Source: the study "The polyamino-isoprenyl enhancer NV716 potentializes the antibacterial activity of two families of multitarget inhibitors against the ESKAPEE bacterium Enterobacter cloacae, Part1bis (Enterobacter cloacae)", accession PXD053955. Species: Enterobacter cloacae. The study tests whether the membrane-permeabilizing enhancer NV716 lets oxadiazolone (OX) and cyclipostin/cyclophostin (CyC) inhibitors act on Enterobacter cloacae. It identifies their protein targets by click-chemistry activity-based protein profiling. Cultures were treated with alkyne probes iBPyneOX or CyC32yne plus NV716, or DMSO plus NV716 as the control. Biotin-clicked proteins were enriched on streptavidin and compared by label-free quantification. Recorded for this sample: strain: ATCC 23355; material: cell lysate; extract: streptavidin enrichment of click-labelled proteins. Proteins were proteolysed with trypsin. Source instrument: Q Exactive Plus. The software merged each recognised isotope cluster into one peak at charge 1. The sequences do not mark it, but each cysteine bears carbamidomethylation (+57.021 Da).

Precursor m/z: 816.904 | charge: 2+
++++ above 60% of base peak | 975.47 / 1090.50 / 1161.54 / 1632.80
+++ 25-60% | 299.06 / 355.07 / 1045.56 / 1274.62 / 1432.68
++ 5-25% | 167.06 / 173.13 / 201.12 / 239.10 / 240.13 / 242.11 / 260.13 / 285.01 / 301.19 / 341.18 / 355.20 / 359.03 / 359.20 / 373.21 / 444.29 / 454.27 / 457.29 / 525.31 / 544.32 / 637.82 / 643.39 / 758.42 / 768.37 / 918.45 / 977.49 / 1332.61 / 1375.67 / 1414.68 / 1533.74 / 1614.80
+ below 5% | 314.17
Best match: VTGTLADGCDVSRPGK (almost certain)
PTMs: only the fixed ones; Intensity explained: 76%; Cleavages seen: 13 of 15; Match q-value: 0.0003; Residues whose order the peaks leave open: P14-K16
Matched peaks:
  1632.80 p
  1161.54 y11
  1090.50 y10
  975.47 y9
  1432.68 y14
  1274.62 y12
  1533.74 y15
  301.19 y3
  544.32 y5
  643.39 y6
  201.12 b2
  359.20 b4
  758.42 y7
  1375.67 y13
  1332.61 b13
  341.18 b4-H2O
  173.13 a2
  242.11 TGT-H2O internal
  1414.68 y14-H2O
  637.82 y12²⁺
  260.13 TGT internal
  918.45 y8
  454.27 b5-H2O
  240.13 b3-H2O
  373.21 TGTL internal
  525.31 b6-H2O
  457.29 y4